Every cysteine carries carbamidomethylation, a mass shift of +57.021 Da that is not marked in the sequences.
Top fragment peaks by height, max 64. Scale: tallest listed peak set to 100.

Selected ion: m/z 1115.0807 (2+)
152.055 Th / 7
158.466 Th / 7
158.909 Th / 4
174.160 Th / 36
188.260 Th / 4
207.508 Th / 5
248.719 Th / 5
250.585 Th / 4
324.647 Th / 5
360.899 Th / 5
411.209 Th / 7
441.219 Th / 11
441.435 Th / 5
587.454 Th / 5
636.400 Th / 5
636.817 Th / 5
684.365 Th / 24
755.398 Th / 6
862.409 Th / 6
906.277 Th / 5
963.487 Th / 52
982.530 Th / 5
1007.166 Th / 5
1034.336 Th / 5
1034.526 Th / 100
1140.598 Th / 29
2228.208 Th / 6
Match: DIGYLSNVNLGTAGVAPSAANPK, low
Annotation:
y7+: 684.365
y8+: 755.398
y11+: 982.530
y13+: 1140.598

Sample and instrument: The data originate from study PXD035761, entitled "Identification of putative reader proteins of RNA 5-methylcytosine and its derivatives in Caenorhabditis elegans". Sample from Caenorhabditis elegans. Digestion of the proteins employed trypsin. The experiment used Q Exactive as its mass spectrometer. The peak lists were processed by MaxQuant, which moves fragments of known charge to their 1+ m/z.